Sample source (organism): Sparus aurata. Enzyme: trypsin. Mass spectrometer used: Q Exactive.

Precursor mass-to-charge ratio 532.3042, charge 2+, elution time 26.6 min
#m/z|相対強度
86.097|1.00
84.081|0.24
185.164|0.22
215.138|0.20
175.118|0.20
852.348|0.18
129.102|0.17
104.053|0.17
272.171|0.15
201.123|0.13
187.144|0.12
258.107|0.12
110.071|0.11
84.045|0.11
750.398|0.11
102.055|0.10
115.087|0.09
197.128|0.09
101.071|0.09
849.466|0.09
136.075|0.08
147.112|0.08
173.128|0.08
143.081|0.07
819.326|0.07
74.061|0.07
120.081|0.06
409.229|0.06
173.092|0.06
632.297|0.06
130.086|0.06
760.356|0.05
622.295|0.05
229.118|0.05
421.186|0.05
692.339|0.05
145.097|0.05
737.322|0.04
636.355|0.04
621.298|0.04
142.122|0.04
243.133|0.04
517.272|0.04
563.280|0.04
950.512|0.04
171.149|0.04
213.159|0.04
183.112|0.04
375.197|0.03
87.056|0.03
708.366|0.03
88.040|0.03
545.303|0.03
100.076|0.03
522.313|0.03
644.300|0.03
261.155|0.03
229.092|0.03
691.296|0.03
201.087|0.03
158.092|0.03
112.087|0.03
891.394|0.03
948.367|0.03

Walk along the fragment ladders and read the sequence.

Neutral mass 1062.594 Da (precursor m/z 532.3042, 2+).

In the y series, reading runs from the C-terminus and begins at water plus a proton (19.018):
y1 175.118: +156.100 = R
y2 272.171: +97.053 = P
y3 409.229: +137.058 = H
y4 522.313: +113.084 = L/I
y5 636.355: +114.042 = N
y6 750.398: +114.043 = N
y7 849.466: +99.068 = V
y8 950.512: +101.046 = T
Final y -> MH+: 113.09 = L/I

Peptide: ITVNNLHPR | calculated mass: 1062.593 Da. The steps do not tell L from I, so the letters chosen there are not shown by the ladders.

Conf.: 0.99
Peak annotations: 74.061: immonium T, 86.097: immonium L/I, 87.056: immonium N, 110.071: immonium H, 112.087: immonium R-NH3, 158.092: y1-NH3, 173.128: TV-CO internal, 175.118: y1, 183.112: TV-H2O internal, 187.144: a2, 197.128: b2-H2O, 201.123: TV internal, 215.138: b2, 229.092: NN internal, 272.171: y2, 409.229: y3, 522.313: y4, 636.355: y5, 750.398: y6, 849.466: y7, 950.512: y8